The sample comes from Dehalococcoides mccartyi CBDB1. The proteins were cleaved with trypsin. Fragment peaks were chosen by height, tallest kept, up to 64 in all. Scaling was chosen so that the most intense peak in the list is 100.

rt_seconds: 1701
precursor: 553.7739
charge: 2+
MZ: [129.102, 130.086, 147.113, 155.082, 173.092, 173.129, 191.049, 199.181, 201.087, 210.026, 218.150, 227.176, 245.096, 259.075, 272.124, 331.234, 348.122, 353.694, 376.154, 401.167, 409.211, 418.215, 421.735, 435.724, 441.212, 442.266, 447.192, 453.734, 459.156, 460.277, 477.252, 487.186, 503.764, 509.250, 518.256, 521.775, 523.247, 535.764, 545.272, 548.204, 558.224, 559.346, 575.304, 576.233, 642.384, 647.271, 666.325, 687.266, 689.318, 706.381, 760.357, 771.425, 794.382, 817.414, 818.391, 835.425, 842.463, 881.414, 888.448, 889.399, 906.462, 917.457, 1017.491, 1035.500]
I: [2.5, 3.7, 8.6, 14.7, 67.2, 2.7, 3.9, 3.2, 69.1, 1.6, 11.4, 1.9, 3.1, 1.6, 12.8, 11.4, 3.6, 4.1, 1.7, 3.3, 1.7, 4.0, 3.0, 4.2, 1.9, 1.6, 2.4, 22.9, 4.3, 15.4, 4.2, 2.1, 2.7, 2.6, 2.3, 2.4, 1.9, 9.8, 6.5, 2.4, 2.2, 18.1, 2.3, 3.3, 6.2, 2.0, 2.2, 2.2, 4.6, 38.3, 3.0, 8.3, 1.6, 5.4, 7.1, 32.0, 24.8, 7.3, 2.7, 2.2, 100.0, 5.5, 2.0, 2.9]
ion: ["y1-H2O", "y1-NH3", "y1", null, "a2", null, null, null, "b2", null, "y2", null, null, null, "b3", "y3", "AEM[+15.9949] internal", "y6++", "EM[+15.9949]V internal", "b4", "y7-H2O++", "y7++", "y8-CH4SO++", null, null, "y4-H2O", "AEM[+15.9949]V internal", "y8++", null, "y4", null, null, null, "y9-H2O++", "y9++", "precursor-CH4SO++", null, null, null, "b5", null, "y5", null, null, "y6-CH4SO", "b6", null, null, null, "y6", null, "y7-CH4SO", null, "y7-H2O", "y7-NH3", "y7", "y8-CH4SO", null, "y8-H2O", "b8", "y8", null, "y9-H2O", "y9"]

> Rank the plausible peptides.
AEAEM[+15.9949]VELAK
Certainty: high

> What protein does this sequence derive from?
Large ribosomal subunit protein bL9 (rplI, Q3ZZV8), residues 61 to 70.